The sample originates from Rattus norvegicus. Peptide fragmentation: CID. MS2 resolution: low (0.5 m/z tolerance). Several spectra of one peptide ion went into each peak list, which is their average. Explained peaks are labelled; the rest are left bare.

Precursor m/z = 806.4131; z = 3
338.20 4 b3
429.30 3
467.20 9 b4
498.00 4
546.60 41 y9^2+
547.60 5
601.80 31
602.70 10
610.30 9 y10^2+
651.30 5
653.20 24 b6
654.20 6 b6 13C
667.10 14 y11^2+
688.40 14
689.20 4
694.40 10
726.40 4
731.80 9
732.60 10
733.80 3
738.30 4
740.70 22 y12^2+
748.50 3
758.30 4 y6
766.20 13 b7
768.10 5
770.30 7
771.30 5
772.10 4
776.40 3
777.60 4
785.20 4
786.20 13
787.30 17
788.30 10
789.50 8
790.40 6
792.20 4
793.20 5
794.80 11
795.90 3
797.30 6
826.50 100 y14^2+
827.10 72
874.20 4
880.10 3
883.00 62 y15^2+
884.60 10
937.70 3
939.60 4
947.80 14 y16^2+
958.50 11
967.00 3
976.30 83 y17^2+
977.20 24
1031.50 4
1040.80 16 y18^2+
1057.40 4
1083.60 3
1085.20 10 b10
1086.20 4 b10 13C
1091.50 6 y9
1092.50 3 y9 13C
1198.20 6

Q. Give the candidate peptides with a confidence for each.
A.
1) Q[Gln->pyro-Glu]LLEGEIGDFLQPHVFHAVER, probability 0.99

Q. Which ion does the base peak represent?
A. The signal at m/z 826.50 corresponds to y14^2+, namely the last 14 residues (GDFLQPHVFHAVER), charge 2+.

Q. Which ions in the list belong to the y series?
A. y6, y9, y10, y11, y12, y14, y15, y16, y17 and y18.

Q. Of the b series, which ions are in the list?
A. b3, b4, b6, b7 and b10.

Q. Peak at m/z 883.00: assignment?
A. The ion y15^2+ accounts for m/z 883.00: the last 15 residues (IGDFLQPHVFHAVER), charge 2+.